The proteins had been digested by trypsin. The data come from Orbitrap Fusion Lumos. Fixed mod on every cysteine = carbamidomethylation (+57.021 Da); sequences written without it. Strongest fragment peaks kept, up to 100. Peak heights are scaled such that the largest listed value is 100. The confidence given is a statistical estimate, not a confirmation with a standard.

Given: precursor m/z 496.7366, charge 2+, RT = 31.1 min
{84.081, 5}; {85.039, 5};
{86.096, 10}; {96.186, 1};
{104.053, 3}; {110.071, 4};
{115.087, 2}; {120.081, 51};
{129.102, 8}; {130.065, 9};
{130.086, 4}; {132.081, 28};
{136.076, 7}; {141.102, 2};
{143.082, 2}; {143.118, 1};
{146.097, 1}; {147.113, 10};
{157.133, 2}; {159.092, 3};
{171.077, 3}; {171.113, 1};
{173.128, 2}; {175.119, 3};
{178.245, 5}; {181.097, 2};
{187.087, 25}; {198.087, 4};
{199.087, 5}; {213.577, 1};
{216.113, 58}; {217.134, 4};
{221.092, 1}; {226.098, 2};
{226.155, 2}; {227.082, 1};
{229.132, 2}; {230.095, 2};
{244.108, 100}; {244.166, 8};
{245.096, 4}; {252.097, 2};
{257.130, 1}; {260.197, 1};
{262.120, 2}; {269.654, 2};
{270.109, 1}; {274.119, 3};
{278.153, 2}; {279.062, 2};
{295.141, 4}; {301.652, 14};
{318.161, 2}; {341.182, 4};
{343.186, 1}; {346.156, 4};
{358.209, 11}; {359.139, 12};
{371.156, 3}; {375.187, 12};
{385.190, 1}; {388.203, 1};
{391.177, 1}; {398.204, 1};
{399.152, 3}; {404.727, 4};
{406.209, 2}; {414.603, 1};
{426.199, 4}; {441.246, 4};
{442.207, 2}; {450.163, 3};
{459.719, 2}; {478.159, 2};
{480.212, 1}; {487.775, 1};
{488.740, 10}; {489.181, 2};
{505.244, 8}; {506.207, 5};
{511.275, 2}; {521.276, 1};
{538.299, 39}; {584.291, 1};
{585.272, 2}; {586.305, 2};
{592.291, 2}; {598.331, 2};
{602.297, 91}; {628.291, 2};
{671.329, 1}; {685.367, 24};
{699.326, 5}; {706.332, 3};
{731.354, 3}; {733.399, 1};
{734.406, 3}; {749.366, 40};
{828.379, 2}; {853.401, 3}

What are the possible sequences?
GWFPM[+15.9949]NPK
Confidence: 0.99

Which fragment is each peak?
immonium K-17 = 84.081, immonium M = 104.053, immonium F = 120.081, y1-18 = 129.102, y1-17 = 130.086, y1 = 147.113, immonium W = 159.092, a2 = 216.113, b2-18 = 226.098, y2-18 = 226.155, b2 = 244.108, y2 = 244.166, internal PM[+15.9949] = 245.096, y5-64^2+ = 269.654, y5^2+ = 301.652, y3-17 = 341.182, y6-64^2+ = 343.186, y3 = 358.209, internal PM[+15.9949]N = 359.139, y6^2+ = 375.187, b3 = 391.177, y4-64 = 441.246, y4 = 505.244, internal FPM[+15.9949]N = 506.207, y5-64 = 538.299, y5-17 = 585.272, y5 = 602.297, y6-64 = 685.367, y6 = 749.366

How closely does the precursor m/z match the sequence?
Expected m/z 496.7366; deviation +0.1 ppm.

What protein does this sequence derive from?
DUF4491 domain-containing protein (CTM50_03660, A0A2D3NA48), residues 87 to 94; the same sequence is also encoded elsewhere (other genes: 9).

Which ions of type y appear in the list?
y1, y2, y3, y4, y5 and y6.